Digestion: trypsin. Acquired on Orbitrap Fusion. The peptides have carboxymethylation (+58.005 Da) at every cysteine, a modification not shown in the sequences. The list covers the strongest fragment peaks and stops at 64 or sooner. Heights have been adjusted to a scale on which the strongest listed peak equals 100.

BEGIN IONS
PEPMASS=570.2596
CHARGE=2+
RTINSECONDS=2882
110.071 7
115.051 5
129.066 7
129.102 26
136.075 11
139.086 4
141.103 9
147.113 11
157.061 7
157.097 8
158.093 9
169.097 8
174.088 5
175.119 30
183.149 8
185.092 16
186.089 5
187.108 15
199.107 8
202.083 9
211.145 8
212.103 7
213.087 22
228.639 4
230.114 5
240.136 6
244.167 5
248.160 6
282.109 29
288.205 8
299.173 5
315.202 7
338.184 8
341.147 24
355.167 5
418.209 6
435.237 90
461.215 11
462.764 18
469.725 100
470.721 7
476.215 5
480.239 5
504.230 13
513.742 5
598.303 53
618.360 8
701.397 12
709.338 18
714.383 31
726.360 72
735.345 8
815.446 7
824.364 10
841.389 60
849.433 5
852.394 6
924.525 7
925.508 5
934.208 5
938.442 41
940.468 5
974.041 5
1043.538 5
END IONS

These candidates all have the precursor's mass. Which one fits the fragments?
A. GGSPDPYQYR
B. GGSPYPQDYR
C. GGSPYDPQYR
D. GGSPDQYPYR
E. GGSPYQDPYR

D, which is GGSPDQYPYR. Matches (b and y ions) = 8 for A, 7 for B, 7 for C, 10 for D and 8 for E.

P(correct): 99%
Fragment ions: y1 175.119, y2 338.184, y3 435.237, y4 598.303, y5 726.360, y6 841.389, y7 938.442, y7^2 469.725, b2 115.051, b3 202.083, y1-17 158.093, y3-17 418.209, y5-17 709.338, y5-17^2 355.167, y6-17 824.364, y7-17^2 461.215, y8-18^2 504.230, a3 174.088, int SP-28 157.097, int SP 185.092, int PD 213.087, int PDQ 341.147, imm Y 136.075